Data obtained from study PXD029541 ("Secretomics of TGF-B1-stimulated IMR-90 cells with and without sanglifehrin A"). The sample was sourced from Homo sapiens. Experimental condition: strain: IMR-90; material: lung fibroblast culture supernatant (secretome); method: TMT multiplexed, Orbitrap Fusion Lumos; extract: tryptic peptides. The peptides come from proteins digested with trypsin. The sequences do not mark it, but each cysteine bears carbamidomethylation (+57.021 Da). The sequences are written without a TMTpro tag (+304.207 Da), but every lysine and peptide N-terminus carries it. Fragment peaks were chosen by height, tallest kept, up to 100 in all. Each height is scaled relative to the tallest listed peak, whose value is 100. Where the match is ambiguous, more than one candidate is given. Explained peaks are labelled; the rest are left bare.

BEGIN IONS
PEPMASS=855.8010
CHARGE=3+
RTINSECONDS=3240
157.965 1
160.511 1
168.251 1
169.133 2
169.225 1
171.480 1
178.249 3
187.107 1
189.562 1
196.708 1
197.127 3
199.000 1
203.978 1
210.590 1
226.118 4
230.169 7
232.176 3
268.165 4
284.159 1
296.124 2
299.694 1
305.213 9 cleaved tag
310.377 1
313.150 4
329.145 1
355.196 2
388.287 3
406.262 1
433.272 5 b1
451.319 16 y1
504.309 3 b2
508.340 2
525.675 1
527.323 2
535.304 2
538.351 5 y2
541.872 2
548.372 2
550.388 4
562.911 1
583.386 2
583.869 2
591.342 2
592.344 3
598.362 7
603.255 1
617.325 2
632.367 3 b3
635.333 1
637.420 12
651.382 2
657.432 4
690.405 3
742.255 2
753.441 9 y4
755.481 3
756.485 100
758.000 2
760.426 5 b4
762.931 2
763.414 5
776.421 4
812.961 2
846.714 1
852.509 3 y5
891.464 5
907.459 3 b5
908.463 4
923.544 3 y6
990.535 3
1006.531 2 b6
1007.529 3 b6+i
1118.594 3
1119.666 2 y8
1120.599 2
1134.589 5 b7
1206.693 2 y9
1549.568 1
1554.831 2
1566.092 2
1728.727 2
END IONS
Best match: QAQQM[Oxidation]VQPQSPVAVSQSK, probability 70%; or QAQQMVQP[Oxidation]QSPVAVSQSK, probability 30%
Measured neutral mass: 2564.381 Da